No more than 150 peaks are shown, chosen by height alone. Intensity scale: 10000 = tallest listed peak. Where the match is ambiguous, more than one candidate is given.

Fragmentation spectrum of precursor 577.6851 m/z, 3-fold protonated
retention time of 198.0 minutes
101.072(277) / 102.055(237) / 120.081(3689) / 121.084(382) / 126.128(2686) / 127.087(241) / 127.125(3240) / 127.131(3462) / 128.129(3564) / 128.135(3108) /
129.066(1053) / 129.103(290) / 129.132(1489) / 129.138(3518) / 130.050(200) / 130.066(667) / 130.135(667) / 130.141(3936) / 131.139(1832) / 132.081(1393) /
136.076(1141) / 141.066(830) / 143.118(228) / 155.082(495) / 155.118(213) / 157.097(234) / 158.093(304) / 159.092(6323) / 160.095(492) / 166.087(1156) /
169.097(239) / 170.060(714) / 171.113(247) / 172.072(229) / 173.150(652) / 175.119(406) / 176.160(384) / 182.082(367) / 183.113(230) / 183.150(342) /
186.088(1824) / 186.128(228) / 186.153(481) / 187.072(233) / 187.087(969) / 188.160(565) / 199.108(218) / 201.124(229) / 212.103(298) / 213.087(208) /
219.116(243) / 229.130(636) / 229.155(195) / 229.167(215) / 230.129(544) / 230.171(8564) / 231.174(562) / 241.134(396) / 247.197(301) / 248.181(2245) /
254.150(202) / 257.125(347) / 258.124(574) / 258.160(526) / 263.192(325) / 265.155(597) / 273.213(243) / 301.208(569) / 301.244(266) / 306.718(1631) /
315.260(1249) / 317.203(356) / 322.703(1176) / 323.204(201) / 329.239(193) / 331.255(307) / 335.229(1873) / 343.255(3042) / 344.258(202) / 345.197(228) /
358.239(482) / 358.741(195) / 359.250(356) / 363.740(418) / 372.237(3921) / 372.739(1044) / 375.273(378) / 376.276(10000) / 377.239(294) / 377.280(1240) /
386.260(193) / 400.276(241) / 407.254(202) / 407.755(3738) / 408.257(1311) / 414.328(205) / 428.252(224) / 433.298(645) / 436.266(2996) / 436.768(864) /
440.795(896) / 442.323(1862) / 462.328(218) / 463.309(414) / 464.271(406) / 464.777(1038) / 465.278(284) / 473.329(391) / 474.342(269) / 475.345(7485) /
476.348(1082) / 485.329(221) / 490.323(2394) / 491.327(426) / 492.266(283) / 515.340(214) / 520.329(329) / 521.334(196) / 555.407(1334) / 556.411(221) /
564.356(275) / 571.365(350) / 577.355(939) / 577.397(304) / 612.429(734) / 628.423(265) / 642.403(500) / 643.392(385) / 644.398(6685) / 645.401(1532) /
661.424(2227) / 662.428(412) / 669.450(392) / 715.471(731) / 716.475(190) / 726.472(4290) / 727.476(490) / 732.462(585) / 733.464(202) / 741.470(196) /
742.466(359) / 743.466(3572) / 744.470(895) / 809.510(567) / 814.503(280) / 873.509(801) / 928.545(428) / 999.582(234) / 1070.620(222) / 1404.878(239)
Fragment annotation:
| m/z | ion |
|---|---|
| 101.07 | internal-AG-CO |
| 120.08 | imm. F |
| 121.08 | imm. F M+1 |
| 126.13 | reporter |
| 127.09 | internal-PG-CO |
| 127.13 | reporter |
| 127.13 | reporter |
| 128.13 | reporter |
| 128.14 | reporter |
| 129.07 | internal-AG |
| 129.10 | internal-GV-CO |
| 129.13 | reporter |
| 129.14 | reporter |
| 130.14 | reporter |
| 130.14 | reporter |
| 131.14 | reporter |
| 143.12 | internal-VA-CO |
| 155.08 | internal-PG |
| 157.10 | internal-GV |
| 159.09 | imm. W |
| 160.10 | imm. W M+1 |
| 171.11 | internal-VA |
| 186.09 | internal-AGG |
| 230.13 | internal-AW-CO |
| 230.17 | cleaved tag |
| 231.17 | cleaved tag M+1 |
| 254.15 | internal-PGV |
| 257.13 | internal-AGGA |
| 258.12 | internal-AW |
| 315.26 | a1 |
| 322.70 | y3-NH3^2 |
| 323.20 | y3-NH3^2 M+1 |
| 343.26 | b1 |
| 344.26 | b1 M+1 |
| 359.25 | y1-NH3 |
| 376.28 | y1 |
| 377.28 | y1 M+1 |
| 462.33 | a2 |
| 475.35 | y2 |
| 476.35 | y2 M+1 |
| 490.32 | b2 |
| 491.33 | b2 M+1 |
| 644.40 | b4 |
| 645.40 | b4 M+1 |
| 661.42 | y3 |
| 662.43 | y3 M+1 |
| 715.47 | a5 |
| 716.48 | a5 M+1 |
| 732.46 | y4 |
| 733.46 | y4 M+1 |
| 743.47 | b5 |
| 744.47 | b5 M+1 |
| 814.50 | b6 |
| 928.55 | b8 |
| 999.58 | b9 |
| 1070.62 | b10 |
Assignment: [TMT6plex]-IFPGVAGGAAWVK[TMT6plex]
Conf.: 0.99
Calculated monoisotopic mass: 1730.0285 Da | Mass error: +2.9 ppm | Intensity explained: 62% | Backbone bonds with an ion: 10 of 12 | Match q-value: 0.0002 | Protein: 2-dehydro-3-deoxyphosphogluconate aldolase (EMIHUDRAFT_435466, R1ELP3) | Species: Emiliania huxleyi | Order not shown by the fragments: P3-G4

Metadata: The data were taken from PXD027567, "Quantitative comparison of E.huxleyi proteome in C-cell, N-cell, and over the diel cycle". The biological source of the sample is Emiliania huxleyi. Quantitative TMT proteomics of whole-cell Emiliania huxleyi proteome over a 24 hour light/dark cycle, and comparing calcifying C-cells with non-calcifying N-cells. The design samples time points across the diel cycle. The sample was digested using trypsin. Fragmentation by HCD; spectra measured on Q Exactive HF.